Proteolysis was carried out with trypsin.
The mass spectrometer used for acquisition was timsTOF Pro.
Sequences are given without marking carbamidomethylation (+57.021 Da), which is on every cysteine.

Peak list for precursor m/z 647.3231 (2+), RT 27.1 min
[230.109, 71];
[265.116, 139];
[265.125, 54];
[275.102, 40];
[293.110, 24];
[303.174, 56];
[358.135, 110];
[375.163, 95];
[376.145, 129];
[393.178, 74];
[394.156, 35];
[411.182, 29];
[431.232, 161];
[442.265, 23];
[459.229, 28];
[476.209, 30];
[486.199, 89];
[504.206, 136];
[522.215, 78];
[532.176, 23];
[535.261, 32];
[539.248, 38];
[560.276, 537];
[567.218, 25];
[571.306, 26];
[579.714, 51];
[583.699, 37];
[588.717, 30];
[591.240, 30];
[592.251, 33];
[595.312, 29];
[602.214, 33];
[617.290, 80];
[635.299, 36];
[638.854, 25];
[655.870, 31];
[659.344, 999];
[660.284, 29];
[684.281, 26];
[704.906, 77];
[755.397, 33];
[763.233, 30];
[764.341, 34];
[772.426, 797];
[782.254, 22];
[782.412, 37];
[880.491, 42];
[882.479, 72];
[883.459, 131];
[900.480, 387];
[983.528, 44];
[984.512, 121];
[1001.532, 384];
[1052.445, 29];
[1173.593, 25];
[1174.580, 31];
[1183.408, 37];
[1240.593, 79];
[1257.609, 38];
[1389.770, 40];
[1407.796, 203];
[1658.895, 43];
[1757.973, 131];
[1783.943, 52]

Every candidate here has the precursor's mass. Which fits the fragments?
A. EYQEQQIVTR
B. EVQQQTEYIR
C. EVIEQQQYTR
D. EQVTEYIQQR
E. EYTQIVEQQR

Chosen: E (EYTQIVEQQR). Match counts for b and y ions: 2 for A, 0 for B, 0 for C, 2 for D and 11 for E.

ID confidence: 0.99
Fragment assignments: y5 659.344 | y6 772.426 | y4 560.276 | y7 900.480 | y8 1001.532 | y3 431.232 | a2 265.116 | b4-H2O 504.206 | y7-NH3 883.459 | b3-H2O 376.145 | y8-NH3 984.512 | b5-H2O 617.290 | b4 522.215 | y7-H2O 882.479 | y2 303.174 | y8-H2O 983.528 | b2-H2O 275.102 | b5 635.299 | b3 394.156 | y6-NH3 755.397 | b2 293.110 | TQIV internal 442.265